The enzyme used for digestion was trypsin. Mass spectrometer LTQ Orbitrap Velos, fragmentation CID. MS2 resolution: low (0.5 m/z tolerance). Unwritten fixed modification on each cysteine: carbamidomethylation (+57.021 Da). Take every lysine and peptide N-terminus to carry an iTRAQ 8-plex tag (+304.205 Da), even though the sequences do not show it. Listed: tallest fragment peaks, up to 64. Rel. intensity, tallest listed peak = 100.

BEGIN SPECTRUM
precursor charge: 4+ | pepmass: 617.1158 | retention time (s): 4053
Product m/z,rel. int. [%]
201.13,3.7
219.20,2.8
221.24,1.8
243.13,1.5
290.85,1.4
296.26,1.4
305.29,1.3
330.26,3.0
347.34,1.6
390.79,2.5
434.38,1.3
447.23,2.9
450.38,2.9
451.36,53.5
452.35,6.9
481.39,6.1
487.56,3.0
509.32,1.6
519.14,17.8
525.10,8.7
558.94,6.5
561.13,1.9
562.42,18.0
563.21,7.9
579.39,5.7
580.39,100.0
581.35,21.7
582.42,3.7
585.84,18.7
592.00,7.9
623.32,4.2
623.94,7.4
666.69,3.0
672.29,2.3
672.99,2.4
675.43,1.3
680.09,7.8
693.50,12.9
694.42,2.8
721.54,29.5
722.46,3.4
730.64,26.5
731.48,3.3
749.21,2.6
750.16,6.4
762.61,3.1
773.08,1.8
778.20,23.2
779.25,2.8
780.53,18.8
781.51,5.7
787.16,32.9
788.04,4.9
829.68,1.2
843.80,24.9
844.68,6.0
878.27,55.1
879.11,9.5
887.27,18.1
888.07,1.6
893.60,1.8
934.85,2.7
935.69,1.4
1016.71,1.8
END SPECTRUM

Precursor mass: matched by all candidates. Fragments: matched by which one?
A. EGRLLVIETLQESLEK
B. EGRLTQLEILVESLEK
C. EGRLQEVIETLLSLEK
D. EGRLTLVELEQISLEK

EGRLQEVIETLLSLEK, candidate C. Ion matches (b and y): 13 for A, 14 for B, 20 for C and 16 for D.

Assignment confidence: secure, 99%
Ions assigned:
390.79	y4++
451.36	y1
452.35	y1 M+1
558.94	b7++
562.42	y2-H2O
580.39	y2
581.35	y2 M+1
680.09	b9++
693.50	y3
694.42	y3 M+1
721.54	b10-H2O++
730.64	b10++
778.20	b11-H2O++
780.53	y4
781.51	y4 M+1
787.16	b11++
843.80	b12++
878.27	b13-H2O++
887.27	b13++